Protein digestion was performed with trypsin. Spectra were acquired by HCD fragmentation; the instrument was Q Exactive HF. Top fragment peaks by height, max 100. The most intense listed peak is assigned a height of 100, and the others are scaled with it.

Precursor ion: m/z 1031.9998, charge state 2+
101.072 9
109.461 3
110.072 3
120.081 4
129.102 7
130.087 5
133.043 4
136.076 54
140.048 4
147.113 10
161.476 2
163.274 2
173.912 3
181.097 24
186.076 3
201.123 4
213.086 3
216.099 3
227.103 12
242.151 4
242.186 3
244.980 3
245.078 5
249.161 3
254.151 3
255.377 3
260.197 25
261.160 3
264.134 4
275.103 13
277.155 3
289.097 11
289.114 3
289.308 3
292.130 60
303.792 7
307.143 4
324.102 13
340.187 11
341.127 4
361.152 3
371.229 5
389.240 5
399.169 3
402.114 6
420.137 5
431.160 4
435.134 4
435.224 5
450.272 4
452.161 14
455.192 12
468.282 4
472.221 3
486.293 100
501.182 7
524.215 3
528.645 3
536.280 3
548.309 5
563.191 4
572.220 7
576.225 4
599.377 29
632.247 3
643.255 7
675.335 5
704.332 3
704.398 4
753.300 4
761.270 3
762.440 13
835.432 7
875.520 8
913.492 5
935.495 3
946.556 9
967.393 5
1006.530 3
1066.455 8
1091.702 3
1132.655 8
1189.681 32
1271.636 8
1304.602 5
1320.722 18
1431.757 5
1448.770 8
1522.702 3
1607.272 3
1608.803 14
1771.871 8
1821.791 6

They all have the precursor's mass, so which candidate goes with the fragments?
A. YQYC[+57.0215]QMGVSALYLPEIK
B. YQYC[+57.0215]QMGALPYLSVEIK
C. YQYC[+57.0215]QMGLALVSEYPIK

A, sequence YQYC[+57.0215]QMGVSALYLPEIK. For the b and y ions, the match counts are 16 for A, 11 for B and 10 for C.

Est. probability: 90%
Fragment assignments:
- y1, 147.113
- y2, 260.197
- y3, 389.240
- y4, 486.293
- y5, 599.377
- y6, 762.440
- y7, 875.520
- y8, 946.556
- y10, 1132.655
- y11, 1189.681
- y12, 1320.722
- y13, 1448.770
- y14, 1608.803
- y15, 1771.871
- b2, 292.130
- b3, 455.192
- y1-H2O, 129.102
- y1-NH3, 130.087
- y2-H2O, 242.186
- y3-H2O, 371.229
- y4-H2O, 468.282
- y13-NH3, 1431.757
- b2-NH3, 275.103
- a2, 264.134
- PE internal, 227.103
- LY-CO internal, 249.161
- LY internal, 277.155
- C[+57.0215]Q internal, 289.097
- YC[+57.0215] internal, 324.102
- LPE internal, 340.187
- C[+57.0215]QM internal, 420.137
- SALY internal, 435.224
- QYC[+57.0215] internal, 452.161
- imm Q, 101.072
- imm C(cam), 133.043
- imm Y, 136.076